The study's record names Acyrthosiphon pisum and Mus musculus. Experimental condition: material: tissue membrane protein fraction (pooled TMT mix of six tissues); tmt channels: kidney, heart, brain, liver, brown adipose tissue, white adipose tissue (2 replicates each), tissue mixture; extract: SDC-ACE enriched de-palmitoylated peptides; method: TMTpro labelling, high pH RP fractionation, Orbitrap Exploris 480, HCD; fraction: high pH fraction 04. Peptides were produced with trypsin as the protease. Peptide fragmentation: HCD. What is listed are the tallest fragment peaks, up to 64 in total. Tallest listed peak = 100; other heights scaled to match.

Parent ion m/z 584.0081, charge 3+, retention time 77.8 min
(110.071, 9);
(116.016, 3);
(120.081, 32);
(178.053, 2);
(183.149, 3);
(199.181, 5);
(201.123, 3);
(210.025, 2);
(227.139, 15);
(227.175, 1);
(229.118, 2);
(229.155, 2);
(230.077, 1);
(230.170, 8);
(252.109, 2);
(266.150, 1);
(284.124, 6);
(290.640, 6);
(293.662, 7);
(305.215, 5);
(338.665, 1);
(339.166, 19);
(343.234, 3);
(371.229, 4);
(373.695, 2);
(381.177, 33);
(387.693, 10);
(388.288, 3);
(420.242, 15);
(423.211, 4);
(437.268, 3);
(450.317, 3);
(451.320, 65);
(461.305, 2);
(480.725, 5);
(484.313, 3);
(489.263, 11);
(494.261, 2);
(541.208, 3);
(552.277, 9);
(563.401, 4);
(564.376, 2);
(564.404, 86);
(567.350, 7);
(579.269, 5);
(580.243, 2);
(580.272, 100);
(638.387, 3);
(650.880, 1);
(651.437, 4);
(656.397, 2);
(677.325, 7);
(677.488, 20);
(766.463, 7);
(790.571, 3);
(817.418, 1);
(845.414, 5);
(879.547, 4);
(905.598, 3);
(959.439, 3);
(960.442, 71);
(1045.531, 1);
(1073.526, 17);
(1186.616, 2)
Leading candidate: (+304.21)-DC(+57.02)PPADLIIK(+304.21)
Reliability: 99%
PTMs: a TMTpro tag on the N-terminus, carbamidomethylation on C2 and a TMTpro tag on K10; Monoisotopic mass: 1748.9992 Da; Precursor error: +1.9 ppm; Intensity explained: 69%; Backbone bonds with an ion: 8 of 9; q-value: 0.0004; Observed mass: 1749.002 Da; Residues the ladder does not order: P4-A5
Peaks accounted for: 199.18 = int. LI-CO, 201.12 = int. DL-CO, 227.18 = int. LI, 229.12 = int. DL, 266.15 = int. PPA, 284.12 = int. PAD, 305.22 = whole tag, 381.18 = int. PPAD, 420.24 = b1, 451.32 = y1, 494.26 = int. PPADL, 552.28 = a2, 564.40 = y2, 580.27 = b2, 677.33 = b3, 677.49 = y3, 790.57 = y4, 817.42 = a5, 845.41 = b5, 905.60 = y5, 960.44 = b6, 1045.53 = a7, 1073.53 = b7, 1186.62 = b8